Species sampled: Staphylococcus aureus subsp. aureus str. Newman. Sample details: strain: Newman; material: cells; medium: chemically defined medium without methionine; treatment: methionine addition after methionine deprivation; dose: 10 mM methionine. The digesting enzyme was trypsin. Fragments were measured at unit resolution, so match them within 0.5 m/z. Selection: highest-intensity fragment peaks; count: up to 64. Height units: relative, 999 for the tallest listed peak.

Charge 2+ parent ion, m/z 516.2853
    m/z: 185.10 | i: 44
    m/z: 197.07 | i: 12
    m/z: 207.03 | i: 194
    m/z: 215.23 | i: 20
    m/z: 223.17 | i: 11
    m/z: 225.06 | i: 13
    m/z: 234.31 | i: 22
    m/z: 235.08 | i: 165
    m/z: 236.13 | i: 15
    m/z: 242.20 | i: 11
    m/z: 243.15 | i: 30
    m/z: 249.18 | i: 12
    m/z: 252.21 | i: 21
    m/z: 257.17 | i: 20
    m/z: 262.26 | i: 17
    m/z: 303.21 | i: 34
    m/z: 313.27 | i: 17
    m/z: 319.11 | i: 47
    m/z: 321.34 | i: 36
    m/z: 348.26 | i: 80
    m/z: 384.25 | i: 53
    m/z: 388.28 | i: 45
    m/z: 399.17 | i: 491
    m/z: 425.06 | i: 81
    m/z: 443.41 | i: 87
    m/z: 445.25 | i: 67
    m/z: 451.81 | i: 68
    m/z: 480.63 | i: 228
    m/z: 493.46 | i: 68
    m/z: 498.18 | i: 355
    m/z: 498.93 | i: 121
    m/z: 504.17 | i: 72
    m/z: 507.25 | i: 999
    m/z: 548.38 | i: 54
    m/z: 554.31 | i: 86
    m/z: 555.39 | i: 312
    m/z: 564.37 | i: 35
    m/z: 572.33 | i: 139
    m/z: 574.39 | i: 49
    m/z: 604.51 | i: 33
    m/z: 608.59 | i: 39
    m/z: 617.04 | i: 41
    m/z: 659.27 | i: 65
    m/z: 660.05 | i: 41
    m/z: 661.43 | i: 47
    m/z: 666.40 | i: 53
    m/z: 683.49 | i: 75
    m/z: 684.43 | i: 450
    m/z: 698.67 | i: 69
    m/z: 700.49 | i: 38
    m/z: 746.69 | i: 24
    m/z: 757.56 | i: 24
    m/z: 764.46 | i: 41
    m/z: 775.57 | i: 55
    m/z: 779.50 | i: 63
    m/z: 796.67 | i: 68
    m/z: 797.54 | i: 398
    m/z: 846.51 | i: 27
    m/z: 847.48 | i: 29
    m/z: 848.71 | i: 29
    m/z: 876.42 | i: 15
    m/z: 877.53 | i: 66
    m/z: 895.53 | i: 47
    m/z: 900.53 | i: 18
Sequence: AYLESFR(+10.01)K(+8.01)
Confidence: very strong
Lower-ranked matches: none found
Formula: C35[13C]12H72N6[15N]6O13 | Bond coverage: 7 of 7 | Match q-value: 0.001 | Protein: UPF0291 protein SAV1341 (SAV1341, P60074) | Location: 37-44 | Order taken from the database: none
Labelled peaks:
parent-H2O²⁺	507.25
y(6)²⁺	399.17
y(5)	684.43
y(6)	797.54
y(4)	555.39
y(7)²⁺	480.63
a(2)	207.03
b(2)	235.08
b(3)	348.26
b(7)	877.53
y(6)-H2O	779.50
y(5)-H2O	666.40
y(2)	321.34
b(5)	564.37